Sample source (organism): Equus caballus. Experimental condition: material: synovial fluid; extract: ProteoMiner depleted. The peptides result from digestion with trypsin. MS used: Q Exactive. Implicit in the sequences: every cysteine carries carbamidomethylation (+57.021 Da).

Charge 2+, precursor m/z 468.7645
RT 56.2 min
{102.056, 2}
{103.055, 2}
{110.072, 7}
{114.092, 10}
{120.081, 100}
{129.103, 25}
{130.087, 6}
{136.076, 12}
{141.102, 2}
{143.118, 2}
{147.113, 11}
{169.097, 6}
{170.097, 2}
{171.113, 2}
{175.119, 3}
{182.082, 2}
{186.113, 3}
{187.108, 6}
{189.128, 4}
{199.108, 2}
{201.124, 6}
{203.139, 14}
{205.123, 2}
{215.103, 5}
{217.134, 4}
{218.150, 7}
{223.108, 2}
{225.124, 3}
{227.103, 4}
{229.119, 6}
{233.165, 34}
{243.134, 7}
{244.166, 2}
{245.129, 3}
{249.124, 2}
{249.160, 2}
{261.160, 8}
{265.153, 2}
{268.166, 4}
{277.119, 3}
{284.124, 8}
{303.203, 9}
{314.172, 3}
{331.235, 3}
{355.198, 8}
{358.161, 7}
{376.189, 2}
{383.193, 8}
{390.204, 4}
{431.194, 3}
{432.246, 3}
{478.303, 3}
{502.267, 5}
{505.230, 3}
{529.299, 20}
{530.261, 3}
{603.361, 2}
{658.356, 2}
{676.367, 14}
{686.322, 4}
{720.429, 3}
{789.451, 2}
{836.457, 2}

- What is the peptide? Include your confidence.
  FLFPEGVK
Probability: 99%

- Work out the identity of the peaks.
  102.06 [imm E], 120.08 [imm F], 129.10 [y1-H2O], 130.09 [y1-NH3], 147.11 [y1], 199.11 [internal-PE-CO], 217.13 [internal-FP-CO], 227.10 [internal-PE], 233.17 [a2], 245.13 [internal-FP], 261.16 [b2], 265.15 [y5²⁺], 284.12 [internal-PEG], 303.20 [y3], 383.19 [internal-PEGV], 431.19 [internal-FPEG], 432.25 [y4], 529.30 [y5], 658.36 [y6-H2O], 676.37 [y6], 789.45 [y7]

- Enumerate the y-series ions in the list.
  y1, y3, y4, y5, y6 and y7.

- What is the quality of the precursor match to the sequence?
  That is an error of +3.0 ppm, since the calculated m/z is 468.7631.

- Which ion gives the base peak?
  That peak, m/z 120.081, is imm F: the immonium ion of phenylalanine.